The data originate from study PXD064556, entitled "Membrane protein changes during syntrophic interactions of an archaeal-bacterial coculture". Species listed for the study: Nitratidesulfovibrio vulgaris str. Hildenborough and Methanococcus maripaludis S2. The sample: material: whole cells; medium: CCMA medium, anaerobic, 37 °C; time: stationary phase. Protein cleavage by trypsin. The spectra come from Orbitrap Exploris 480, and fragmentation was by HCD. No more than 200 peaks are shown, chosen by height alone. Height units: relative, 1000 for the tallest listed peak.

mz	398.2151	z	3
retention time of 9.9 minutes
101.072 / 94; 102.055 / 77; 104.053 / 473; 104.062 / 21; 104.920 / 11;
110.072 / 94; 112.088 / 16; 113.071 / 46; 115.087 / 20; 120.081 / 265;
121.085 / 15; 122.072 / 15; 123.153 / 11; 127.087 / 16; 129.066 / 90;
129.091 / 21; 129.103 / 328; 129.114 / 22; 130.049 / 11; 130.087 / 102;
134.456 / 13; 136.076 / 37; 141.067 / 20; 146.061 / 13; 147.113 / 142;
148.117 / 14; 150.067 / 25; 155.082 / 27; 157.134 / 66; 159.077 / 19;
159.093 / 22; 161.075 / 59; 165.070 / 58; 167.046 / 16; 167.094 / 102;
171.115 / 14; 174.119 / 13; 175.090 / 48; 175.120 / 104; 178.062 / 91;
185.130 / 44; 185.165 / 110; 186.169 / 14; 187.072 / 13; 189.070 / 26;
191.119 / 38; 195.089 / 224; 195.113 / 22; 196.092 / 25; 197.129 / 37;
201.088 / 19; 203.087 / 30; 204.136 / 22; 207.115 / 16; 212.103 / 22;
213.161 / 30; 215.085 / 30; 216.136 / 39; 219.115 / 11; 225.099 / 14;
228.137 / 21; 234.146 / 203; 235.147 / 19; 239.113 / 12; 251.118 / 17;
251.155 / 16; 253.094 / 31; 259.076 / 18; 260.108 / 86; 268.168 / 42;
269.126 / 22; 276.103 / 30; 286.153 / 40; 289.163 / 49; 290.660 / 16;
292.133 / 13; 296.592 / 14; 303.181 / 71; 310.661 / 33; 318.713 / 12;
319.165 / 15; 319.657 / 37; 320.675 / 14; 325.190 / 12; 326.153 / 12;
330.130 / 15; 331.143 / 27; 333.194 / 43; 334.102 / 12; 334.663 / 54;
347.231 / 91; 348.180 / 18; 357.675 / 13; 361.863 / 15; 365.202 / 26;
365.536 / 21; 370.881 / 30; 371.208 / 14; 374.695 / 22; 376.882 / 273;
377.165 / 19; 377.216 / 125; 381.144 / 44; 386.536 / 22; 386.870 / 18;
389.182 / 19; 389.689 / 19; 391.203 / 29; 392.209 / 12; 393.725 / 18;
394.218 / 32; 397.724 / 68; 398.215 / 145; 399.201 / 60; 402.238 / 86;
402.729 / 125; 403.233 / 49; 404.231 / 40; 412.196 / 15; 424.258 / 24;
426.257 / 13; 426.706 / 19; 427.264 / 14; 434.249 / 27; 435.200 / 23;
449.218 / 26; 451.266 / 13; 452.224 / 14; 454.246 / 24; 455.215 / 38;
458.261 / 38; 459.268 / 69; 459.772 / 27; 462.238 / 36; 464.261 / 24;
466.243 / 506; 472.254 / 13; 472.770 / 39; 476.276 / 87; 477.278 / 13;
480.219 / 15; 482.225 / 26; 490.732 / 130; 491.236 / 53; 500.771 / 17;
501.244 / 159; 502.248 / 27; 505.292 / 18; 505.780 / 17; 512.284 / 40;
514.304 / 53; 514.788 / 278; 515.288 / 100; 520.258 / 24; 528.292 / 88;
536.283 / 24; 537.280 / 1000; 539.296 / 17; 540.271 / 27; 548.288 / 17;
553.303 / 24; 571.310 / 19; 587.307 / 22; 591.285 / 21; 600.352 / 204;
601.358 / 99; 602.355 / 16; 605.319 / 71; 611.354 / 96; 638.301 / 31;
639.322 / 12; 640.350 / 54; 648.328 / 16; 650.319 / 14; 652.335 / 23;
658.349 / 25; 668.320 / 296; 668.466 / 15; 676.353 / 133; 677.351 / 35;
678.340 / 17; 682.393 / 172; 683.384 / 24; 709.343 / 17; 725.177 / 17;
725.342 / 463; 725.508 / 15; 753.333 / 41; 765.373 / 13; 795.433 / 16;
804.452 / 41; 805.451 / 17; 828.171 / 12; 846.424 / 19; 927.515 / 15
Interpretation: M[+15.9949]QIKAEEISK 0.99
Elemental formula: C50H89N13O18S | Theoretical neutral mass: 1191.6169 Da | Precursor mass error: +5.5 ppm | Explained intensity: 31% | Cleavages seen: 8 of 9 | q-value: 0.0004 | Protein's organism: Nitratidesulfovibrio vulgaris | Observed mass: 1191.623 Da | Residues whose order the peaks leave open: M1-Q2
Explained peaks: imm Q (101.07), imm E (102.06), imm M (104.05), y1-H2O+ (129.10), y1-NH3+ (130.09), y1+ (147.11), y1+ isotope (148.12), y3++ (174.12), b2-CH4SO+ (212.10), y2-H2O+ (216.14), y2+ (234.15), y2+ isotope (235.15), b2-NH3+ (259.08), b2+ (276.10), b5-NH3++ (286.15), b3-CH4SO+ (325.19), AEE internal (330.13), y3+ (347.23), precursor-CH4SO+++ (376.88), precursor-CH4SO+++ isotope (377.22), b3+ (389.18), y7-H2O++ (393.73), y7-NH3++ (394.22), precursor+++ (398.22), y7++ (402.73), y7++ isotope (403.23), y4-H2O+ (458.26), y8++ (459.27), y8++ isotope (459.77), y4+ (476.28), y4+ isotope (477.28), y9-NH3++ (514.79), y9-NH3++ isotope (515.29), y5-H2O+ (587.31), y5+ (605.32), y6-H2O+ (658.35), y6+ (676.35), y6+ isotope (677.35), y7+ (804.45), y7+ isotope (805.45)
Likely also present: AGMAYQR [z=2] - b2+ (129.07), y1+ (175.12), b3+ (260.11), y2+ (303.18), b4+ (331.14), y3+ (466.24), y4+ (537.28), y5+ (668.32), y6+ (725.34)